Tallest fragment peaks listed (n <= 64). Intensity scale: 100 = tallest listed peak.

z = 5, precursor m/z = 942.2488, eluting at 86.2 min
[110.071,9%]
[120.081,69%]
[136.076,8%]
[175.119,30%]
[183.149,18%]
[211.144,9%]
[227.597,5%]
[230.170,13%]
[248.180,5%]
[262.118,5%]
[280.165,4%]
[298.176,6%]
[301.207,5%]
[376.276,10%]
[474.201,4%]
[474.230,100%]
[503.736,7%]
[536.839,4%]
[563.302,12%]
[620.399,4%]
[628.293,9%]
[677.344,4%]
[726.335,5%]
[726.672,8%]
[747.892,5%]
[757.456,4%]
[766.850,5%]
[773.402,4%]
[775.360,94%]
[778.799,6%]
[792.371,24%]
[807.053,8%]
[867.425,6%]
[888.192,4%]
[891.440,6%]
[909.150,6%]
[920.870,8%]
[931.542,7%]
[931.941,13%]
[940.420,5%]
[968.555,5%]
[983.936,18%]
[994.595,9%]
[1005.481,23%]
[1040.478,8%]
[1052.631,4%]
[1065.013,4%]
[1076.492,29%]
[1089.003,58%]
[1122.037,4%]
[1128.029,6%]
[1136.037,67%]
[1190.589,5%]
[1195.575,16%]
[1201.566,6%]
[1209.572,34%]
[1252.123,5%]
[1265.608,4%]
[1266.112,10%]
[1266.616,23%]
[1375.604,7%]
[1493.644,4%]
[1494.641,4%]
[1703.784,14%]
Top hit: (tmt)-AFDNDVDALC(cam)NLREFFNFLPLSSQDPAPIREC(cam)HDPSDR
Confidence in the match: 0.90
Mods: a TMT 6/10/11-plex tag on the N-terminus, carbamidomethylation on C10 and carbamidomethylation on C32 | Formula: C202[13C]4H309N56[15N]O66S2 | Calculated mass: 4706.2121 Da | Error: -1.0 ppm | Intensity explained: 76% | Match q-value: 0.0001 | Organism: Mus musculus | Measured neutral mass: 4706.208 Da | Stretches of unproven order: F2-D3, D7-L9, C10-R13, F16-N17, S23-D25, P26-D34, P35-D37
Explained peaks: imm H 110.071; imm F 120.081; y(1)+ 175.119; internal-LP-CO 183.149; internal-LP 211.144; tag ion 230.170; internal-FN 262.118; internal-PLS-H2O 280.165; internal-PLS 298.176; b(1)+ 301.207; y(4)+ 474.230; b(3)+ 563.302; internal-PLSSQD 628.293; b(4)+ 677.344; y(19)+++ 726.335; y(19)+++ M+1 726.672; y(13)-NH3++ 766.850; y(13)++ 775.360; b(5)+ 792.371; b(13)++ 867.425; b(6)+ 891.440; b(14)++ 931.941; y(16)++ 940.420; y(17)++ 983.936; b(15)++ 1005.481; y(18)++ 1040.478; y(19)++ 1089.003; b(17)++ 1136.037; b(9)+ 1190.589; b(18)++ 1209.572; b(19)++ 1266.112; b(19)++ M+1 1266.616

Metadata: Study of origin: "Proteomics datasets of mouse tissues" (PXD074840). Sample species: Mus musculus. The sample: strain: C57BL/6N; sex: male and female mixed in TMT set. Proteins were proteolysed with trypsin. Fragmentation by HCD; spectra measured on Orbitrap Exploris 240.